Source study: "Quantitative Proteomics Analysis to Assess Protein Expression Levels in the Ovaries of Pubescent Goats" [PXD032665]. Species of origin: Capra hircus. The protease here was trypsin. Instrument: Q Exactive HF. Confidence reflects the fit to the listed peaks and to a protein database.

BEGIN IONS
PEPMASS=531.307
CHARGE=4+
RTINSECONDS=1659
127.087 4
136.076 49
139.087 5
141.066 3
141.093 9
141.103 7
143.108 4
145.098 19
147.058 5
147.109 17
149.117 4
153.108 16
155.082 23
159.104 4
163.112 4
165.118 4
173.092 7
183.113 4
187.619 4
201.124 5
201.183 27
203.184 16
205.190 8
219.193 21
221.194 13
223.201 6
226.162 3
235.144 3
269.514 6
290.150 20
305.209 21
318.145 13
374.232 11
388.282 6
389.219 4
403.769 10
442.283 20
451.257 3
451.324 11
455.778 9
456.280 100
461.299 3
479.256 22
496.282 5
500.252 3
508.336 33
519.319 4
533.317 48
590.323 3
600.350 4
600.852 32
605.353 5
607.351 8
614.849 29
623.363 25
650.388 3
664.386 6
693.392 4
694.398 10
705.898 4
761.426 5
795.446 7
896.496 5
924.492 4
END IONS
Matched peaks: 226.162 y1++ +K[+304.2054]; 508.336 y2 +G; 623.363 y3 +D; 694.398 y4 +A; 795.446 y5 +T; 479.256 b1 +[+304.2054]-C[+71.0371]; 456.280 b2++ +K[+304.2054]; 533.317 b4++ +PG; 614.849 b5++ +Y; 664.386 b6++ +V; 605.353 y3-H2O; 389.219 y5-H2O++; 705.898 b7-H2O++; 451.257 a1; 127.087 internal-PG-CO; 155.082 internal-PG; 173.092 internal-TA; 183.113 internal-VT-H2O; 201.124 internal-VT; 318.145 internal-PGY; 136.076 Imm-Y; 305.209 whole tag
Candidates, best first:
- [+304.2054]-C[+71.0371]K[+304.2054]PGYVTADGK[+304.2054], 90%
PTMs: an iTRAQ 8-plex tag on the N-terminus, propionamide on C1, an iTRAQ 8-plex tag on K2 and an iTRAQ 8-plex tag on K11
Formula: C73[13C]21H156N23[15N]3O26S
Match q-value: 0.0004
Measured neutral mass: 2121.199 Da
Residues whose order the peaks leave open: P3-G4